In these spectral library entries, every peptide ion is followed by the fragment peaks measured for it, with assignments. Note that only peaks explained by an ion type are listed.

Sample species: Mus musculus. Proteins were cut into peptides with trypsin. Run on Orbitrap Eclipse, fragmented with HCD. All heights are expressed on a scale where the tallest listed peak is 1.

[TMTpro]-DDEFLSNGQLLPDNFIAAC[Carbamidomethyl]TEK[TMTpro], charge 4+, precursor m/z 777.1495
1569.791;0.04 = y(11)|1536.789;0.06 = b(11)|1519.752;0.05 = b(11)-NH3|
1423.707;0.08 = b(10)|1406.672;0.04 = b(10)-NH3|1310.617;0.14 = b(9)|
1293.596;0.08 = b(9)-NH3|1182.559;0.04 = b(8)|1125.538;0.06 = b(7)|
1096.600;0.06 = y(7)|1011.493;0.15 = b(6)|993.484;0.12 = b(6)-H2O|
983.513;0.25 = y(6)|965.507;0.04 = y(6)-H2O|924.463;0.56 = b(5)|
912.477;0.22 = y(5)|841.440;0.22 = y(4)|811.379;1.00 = b(4)|
793.369;0.04 = b(4)-H2O|783.385;0.21 = a(4)|681.410;0.31 = y(3)|
664.311;0.58 = b(3)|658.319;0.08 = internal PDNFIA|636.316;0.09 = a(3)|
587.282;0.14 = internal PDNFI|580.362;0.36 = y(2)|562.351;0.04 = y(2)-H2O|
535.268;0.20 = b(2)|474.198;0.34 = internal PDNF|451.320;0.49 = y(1)|
440.214;0.05 = internal LPDN|420.242;0.07 = b(1)|412.218;0.05 = y(4)-H2O²⁺|
377.146;0.04 = internal DNF|327.130;0.39 = internal PDN|305.214;0.08 = intact tag|
300.130;0.06 = internal NGQ|261.160;0.05 = internal FL|259.104;0.11 = internal SNG|
213.087;0.12 = internal PD|202.082;0.06 = internal SN|186.087;0.06 = internal GQ|
185.092;0.04 = internal PD-CO|172.071;0.04 = internal NG|120.081;0.49 = immonium F
Chance of being right: 99%

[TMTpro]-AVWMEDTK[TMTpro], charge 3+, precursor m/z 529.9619
1036.509;0.03 = b(6)|927.478;0.03 = y(5)|921.483;0.03 = b(5)|
909.467;0.03 = y(5)-H2O|796.438;0.17 = y(4)|792.440;0.18 = b(4)|
778.427;0.16 = y(4)-H2O|764.446;0.03 = a(4)|667.395;0.27 = y(3)|
661.400;0.84 = b(3)|649.385;0.15 = y(3)-H2O|633.405;0.19 = a(3)|
552.368;0.29 = y(2)|534.358;0.04 = y(2)-H2O|475.320;1.00 = b(2)|
451.320;0.42 = y(1)|447.325;0.09 = a(2)|376.252;0.44 = b(1)|
376.118;0.03 = internal MED|348.257;0.05 = a(1)|325.196;0.05 = y(3)-H2O²⁺|
318.128;0.01 = internal WM|305.215;0.09 = intact tag|290.133;0.02 = internal WM-CO|
276.688;0.03 = y(2)²⁺|267.682;0.02 = y(2)-H2O²⁺|261.091;0.05 = internal ME|
245.077;0.03 = internal ED|233.096;0.04 = internal ME-CO|227.067;0.03 = internal ED-H2O|
217.082;0.02 = internal DT|199.071;0.02 = internal DT-H2O|189.087;0.02 = internal DT-CO|
159.092;0.31 = immonium W
Chance of being right: 99%